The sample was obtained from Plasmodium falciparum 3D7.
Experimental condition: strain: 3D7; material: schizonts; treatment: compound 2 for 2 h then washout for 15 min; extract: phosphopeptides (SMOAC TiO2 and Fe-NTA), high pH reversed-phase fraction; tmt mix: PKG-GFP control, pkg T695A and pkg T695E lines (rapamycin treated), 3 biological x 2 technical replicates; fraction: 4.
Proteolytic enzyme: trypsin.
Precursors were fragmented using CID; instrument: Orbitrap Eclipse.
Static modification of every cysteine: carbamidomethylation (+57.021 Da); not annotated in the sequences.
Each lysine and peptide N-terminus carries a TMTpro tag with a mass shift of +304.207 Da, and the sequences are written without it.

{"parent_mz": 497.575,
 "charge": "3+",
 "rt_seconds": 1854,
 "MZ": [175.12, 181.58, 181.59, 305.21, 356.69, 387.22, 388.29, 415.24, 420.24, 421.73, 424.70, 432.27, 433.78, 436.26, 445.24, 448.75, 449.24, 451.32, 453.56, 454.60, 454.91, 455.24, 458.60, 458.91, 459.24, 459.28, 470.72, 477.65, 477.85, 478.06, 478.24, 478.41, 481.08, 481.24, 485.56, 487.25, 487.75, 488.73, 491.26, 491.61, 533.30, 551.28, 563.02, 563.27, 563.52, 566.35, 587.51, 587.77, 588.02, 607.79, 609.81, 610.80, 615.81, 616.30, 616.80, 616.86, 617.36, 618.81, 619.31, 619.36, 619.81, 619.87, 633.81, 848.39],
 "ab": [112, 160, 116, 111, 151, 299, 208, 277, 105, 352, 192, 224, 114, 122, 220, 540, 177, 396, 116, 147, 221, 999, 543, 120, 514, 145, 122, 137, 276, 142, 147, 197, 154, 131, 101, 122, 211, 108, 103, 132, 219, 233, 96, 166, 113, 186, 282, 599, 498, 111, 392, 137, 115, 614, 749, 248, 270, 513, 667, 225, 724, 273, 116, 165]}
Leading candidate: MDS[Phospho]NNITRR
Probability: 90%
Competing matches: -
Chemical formula: C50[13C]7H101N18[15N]2O22PS; Calculated mass: 1489.7033 Da; Intensity explained: 15%; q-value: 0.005; Organism: Plasmodium falciparum; Precursor neutral mass: 1489.703 Da; Order taken from the database: N4-I6, T7-R8
Fragment annotation:
175.12	y(1)
305.21	tag ion
387.22	y(6)++
415.24	y(3)-NH3
421.73	y(7)-H3PO4++
432.27	y(3)
436.26	b(1)
470.72	y(7)++
551.28	b(2)
609.81	b(8)-H3PO4++
848.39	b(5)-H3PO4